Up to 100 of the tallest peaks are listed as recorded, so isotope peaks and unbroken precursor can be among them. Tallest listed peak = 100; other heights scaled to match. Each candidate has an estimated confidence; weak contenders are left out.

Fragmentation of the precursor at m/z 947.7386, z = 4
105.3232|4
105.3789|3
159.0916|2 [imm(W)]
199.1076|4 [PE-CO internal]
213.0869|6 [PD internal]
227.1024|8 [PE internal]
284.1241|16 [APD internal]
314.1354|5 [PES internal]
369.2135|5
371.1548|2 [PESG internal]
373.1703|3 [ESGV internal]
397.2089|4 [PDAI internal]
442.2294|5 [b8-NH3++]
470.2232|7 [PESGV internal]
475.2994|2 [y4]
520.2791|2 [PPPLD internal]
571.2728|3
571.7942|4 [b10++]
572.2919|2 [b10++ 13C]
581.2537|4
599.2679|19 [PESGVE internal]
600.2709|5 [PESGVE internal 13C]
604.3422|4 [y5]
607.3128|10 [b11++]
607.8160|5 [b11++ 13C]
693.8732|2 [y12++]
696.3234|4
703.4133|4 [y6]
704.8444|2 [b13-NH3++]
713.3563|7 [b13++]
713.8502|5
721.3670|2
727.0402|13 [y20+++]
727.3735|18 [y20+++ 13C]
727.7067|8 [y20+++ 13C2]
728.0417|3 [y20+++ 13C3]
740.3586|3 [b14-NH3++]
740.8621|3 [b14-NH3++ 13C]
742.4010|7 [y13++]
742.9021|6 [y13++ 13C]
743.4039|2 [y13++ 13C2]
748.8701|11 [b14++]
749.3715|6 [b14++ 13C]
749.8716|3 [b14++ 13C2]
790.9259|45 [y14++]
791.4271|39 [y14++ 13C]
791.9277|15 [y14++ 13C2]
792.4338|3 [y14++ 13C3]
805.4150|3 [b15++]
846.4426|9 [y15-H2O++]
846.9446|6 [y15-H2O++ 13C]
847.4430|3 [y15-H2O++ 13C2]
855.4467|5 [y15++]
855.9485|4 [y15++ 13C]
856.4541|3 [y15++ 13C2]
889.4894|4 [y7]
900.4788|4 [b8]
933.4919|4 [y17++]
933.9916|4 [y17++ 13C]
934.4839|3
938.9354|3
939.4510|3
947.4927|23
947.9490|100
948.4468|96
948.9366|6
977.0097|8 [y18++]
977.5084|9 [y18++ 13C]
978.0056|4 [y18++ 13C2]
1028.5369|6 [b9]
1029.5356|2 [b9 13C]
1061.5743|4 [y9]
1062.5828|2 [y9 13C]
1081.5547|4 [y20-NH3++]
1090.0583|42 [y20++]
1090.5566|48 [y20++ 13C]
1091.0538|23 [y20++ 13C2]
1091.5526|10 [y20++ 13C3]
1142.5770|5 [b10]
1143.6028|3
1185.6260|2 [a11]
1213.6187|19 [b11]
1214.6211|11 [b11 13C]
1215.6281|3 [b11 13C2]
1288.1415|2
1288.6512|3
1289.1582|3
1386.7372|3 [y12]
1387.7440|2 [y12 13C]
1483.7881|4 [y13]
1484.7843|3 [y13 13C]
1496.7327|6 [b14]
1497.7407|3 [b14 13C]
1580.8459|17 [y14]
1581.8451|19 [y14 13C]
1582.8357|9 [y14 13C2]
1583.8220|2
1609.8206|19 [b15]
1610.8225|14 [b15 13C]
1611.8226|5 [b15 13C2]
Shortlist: {"LSEATRELQNAPDAIPESGVEPPPLDTAWVEATRK": "confident"}
Molecular formula: C165H263N45O57
Monoisotopic mass: 3786.9064 Da
Neutral mass: 3786.925 Da

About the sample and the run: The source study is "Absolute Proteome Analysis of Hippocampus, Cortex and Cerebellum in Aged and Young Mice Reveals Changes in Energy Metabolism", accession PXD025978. The sample was obtained from Mus musculus. Label-free total protein approach proteomics comparing young (1 month) and aged (22 month) mouse brains. Hippocampus, frontal cortex and cerebellum from five animals per age group were analysed to assess age-related changes in energy metabolism and neurotransmission proteins. Sample details: strain: C57BL/10J; extract: SDS lysate, MED FASP LysC and trypsin digest. Cleaved with trypsin. The mass spectrometer used was Q Exactive HF, with HCD as the fragmentation method.